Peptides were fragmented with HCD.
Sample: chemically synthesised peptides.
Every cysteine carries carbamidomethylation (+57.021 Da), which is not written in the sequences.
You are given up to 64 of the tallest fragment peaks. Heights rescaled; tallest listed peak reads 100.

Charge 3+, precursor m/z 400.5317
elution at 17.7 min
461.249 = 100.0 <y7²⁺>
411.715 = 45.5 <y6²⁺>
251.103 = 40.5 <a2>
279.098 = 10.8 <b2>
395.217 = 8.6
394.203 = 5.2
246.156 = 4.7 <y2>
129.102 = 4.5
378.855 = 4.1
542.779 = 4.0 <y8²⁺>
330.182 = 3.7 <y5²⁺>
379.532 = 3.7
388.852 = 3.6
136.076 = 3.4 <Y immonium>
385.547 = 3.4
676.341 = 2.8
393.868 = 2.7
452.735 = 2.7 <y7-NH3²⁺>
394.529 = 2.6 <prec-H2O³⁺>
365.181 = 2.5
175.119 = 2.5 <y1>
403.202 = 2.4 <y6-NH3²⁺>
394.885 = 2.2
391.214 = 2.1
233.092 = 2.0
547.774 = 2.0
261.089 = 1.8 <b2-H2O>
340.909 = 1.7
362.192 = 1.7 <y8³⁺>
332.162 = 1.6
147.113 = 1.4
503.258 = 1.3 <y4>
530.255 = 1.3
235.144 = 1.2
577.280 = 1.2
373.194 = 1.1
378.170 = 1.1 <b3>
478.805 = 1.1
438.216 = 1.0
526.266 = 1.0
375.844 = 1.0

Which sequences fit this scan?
{"DYVYRQEAR": "99%"}